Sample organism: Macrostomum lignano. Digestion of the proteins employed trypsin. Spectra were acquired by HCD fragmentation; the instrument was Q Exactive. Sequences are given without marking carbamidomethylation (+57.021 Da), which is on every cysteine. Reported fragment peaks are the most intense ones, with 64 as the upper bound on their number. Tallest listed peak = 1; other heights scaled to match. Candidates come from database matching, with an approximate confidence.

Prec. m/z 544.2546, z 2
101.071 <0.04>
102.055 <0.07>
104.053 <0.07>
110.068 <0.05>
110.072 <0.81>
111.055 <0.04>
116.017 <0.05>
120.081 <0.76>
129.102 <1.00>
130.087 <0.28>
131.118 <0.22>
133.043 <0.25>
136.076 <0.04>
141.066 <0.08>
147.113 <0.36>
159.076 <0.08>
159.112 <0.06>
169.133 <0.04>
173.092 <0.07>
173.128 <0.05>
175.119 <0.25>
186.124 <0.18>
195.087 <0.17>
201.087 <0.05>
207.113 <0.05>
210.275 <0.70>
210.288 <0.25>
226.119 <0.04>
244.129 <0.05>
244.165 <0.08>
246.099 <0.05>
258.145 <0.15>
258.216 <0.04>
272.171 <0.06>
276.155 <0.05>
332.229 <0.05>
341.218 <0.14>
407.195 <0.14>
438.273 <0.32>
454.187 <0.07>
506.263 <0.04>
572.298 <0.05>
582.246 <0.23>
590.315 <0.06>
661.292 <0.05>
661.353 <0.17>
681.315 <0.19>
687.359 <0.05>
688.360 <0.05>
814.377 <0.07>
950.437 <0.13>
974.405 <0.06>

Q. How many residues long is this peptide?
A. The peptide is 9 residues long.

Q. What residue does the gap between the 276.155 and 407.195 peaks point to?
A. A residue mass of 131.040, that of methionine (M), matches the observed gap of 131.040.

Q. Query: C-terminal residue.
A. Lysine [K].

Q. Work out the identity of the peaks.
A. {"y1 +K": 147.113, "y2 +E": 276.155, "y3 +M": 407.195, "y4 +V": 506.263, "y8": 950.437, "b2 +HG": 195.087, "b4 +CV": 454.187, "b5 +Q": 582.246, "b6 +V": 681.315, "y1-18": 129.102, "y1-17": 130.087, "y2-18": 258.145, "Q immonium": 101.071, "E immonium": 102.055, "M immonium": 104.053, "H immonium": 110.072, "C(cam) immonium": 133.043}

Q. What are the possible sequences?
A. HGCVQVMEK (near certain)